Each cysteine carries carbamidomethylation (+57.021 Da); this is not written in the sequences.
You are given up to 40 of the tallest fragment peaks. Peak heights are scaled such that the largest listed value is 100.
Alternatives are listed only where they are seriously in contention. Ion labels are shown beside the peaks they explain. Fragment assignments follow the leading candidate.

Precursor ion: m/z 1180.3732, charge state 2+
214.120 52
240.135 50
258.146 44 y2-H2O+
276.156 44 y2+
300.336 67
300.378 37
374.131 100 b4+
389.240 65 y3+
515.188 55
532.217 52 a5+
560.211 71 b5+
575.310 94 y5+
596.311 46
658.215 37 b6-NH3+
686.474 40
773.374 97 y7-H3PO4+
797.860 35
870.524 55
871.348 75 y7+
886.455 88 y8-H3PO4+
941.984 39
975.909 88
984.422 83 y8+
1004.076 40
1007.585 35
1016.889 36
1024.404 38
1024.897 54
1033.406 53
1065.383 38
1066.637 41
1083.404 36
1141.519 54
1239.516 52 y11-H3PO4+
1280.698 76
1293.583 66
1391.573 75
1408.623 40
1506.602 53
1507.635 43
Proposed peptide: DSGNWDT[Phospho]S[Phospho]GS[Phospho]ELS[Phospho]EGELEK
Reliability: very likely
Mods: phosphorylation on T7, phosphorylation on S8, phosphorylation on S10 and phosphorylation on S13; Molecular formula: C83H130N22O50P4; Calculated monoisotopic mass: 2358.7257 Da; Precursor error: +2.6 ppm; Bonds covered: 7 of 18; Protein: Pre-mRNA-processing factor 40 homolog A (PRPF40A, O75400); Location: 926-944; Stretches of unproven order: D1-N4, D6-E11, S13-E14, G15-E16, E18-K19

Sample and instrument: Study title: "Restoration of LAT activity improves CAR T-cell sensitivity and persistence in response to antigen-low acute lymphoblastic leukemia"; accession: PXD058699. The sample was sourced from Homo sapiens. Recorded for this sample: strain: Jurkat (CD22BBz CAR clone) co-incubated with NALM6; material: cells; time: 15 min co-incubation; extract: phosphopeptides (TiO2 and Fe-NTA enrichment); fraction: high pH fraction 6. Proteolysis was carried out with trypsin. Mass spectrometer Q Exactive HF-X, fragmentation HCD.